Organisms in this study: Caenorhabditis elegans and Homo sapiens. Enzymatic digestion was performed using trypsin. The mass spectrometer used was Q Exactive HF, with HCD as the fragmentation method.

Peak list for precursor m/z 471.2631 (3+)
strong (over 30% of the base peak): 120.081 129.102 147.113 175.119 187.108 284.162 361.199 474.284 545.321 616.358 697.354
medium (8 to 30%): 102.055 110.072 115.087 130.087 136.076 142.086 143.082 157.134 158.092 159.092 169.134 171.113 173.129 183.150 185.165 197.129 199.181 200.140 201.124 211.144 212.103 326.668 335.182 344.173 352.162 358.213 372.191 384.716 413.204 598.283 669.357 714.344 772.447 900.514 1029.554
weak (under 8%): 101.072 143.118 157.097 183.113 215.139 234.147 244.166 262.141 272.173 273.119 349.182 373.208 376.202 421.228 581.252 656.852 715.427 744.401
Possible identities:
1. VPK[+58.0055]EQGVAALWR, 75%
Peaks accounted for: 101.072 [Imm-Q] | 102.055 [Imm-E] | 115.087 [int. AA-CO] | 129.102 [int. GV-CO] | 143.082 [int. AA] | 143.118 [int. VA-CO] | 157.097 [int. GV] | 158.092 [y1-NH3] | 159.092 [Imm-W] | 169.134 [a2] | 171.113 [int. VA] | 175.119 [y1] | 183.113 [b3-H2O^2+] | 197.129 [b2] | 284.162 [int. PK[+58.0055]] | 344.173 [y2-NH3] | 349.182 [b6^2+] | 358.213 [y6^2+] | 361.199 [y2] | 413.204 [int. PK[+58.0055]E] | 474.284 [y3] | 545.321 [y4] | 598.283 [int. PK[+58.0055]EQG] | 616.358 [y5] | 656.852 [y11^2+] | 669.357 [a6] | 697.354 [b6] | 715.427 [y6] | 772.447 [y7] | 900.514 [y8] | 1029.554 [y9]